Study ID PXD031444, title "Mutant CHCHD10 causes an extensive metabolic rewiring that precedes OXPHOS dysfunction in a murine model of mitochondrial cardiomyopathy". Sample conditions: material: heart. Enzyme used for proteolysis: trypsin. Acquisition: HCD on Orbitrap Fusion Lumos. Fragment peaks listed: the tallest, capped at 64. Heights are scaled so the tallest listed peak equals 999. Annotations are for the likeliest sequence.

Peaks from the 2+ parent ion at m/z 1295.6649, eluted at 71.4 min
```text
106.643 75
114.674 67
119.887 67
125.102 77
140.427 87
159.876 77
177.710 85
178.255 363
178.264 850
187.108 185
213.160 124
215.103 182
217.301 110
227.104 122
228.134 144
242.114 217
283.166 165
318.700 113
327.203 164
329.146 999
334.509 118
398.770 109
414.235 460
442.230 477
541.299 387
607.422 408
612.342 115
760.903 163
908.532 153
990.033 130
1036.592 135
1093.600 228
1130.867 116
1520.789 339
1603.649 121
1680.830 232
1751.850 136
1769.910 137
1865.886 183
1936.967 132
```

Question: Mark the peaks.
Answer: 607.42 is y2 +RK(tmtpro), 908.53 is y4 +WD, 1036.59 is y5 +Q, 1093.60 is y6 +G, 1520.79 is y10, 760.90 is y10^2+, 1680.83 is y11 +C(cam), 1751.85 is y12 +A, 1865.89 is y13 +N, 1936.97 is y14 +A, 215.10 is b2 +DV, 329.15 is b4 +GG, 442.23 is b5 +I, 541.30 is b6 +V, 187.11 is a2, 414.24 is a5, 213.16 is internal IV, 228.13 is internal GGI, 327.20 is internal VGGI

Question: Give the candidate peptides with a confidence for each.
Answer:
  DVGGIVLANAC(cam)GPC(cam)IGQWDRK(tmtpro) (prob. 99%)

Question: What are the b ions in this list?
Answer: b2, b4, b5 and b6.

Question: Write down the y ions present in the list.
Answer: y2, y4, y5, y6, y10, y11, y12, y13 and y14.

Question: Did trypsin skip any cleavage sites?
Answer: 1 (after R20).

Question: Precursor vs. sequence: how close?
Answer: With a calculated m/z of 1295.6631, the error comes to +1.4 ppm.